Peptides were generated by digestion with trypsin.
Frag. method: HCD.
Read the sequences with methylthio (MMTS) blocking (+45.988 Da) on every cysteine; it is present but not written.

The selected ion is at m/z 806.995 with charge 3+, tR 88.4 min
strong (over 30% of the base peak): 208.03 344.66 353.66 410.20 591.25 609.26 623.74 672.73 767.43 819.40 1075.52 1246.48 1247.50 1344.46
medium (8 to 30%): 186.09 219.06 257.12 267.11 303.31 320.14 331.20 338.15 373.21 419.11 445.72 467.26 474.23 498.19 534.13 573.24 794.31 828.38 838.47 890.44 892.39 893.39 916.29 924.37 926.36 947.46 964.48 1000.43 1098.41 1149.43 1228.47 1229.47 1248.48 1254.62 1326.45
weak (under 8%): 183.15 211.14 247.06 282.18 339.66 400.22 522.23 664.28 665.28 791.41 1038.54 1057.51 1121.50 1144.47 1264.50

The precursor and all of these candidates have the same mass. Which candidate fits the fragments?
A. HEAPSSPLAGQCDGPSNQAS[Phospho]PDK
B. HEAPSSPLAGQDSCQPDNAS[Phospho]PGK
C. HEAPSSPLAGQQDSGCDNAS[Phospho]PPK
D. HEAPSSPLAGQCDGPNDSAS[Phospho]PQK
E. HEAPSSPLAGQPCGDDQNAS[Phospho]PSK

Chosen: E (HEAPSSPLAGQPCGDDQNAS[Phospho]PSK).

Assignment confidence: 98%
Peak labels: y3 +PSK = 331.20, y4 +S[Phospho] = 498.19, y8 = 926.36, y10 +GD = 1098.41, y12 +PC = 1344.46, y12^2 = 672.73, b2 +HE = 267.11, b3 +A = 338.15, b5 +PS = 522.23, b6 +S = 609.26, b7^2 +P = 353.66, b8 +L = 819.40, b8^2 = 410.20, b9 +A = 890.44, b9^2 = 445.72, b10 +G = 947.46, b10^2 = 474.23, b11 +Q = 1075.52, y4-H3PO4 = 400.22, y7-NH3 = 794.31, y8-H3PO4 = 828.38, y10-H3PO4 = 1000.43, y11-H3PO4 = 1149.43, y12-H3PO4 = 1246.48, y12-H2O = 1326.45, y12-H3PO4^2 = 623.74, b3-H2O = 320.14, b6-H2O = 591.25, b7-H2O^2 = 344.66, b11-H2O = 1057.51, a8 = 791.41, internal PL-CO = 183.15, internal GQ = 186.09, internal PL = 211.14, internal PC-CO = 219.06, internal PC = 247.06, internal AGQ = 257.12, internal PLA = 282.18, internal PCGD = 419.11, internal PLAGQ = 467.26, internal PCGDD = 534.13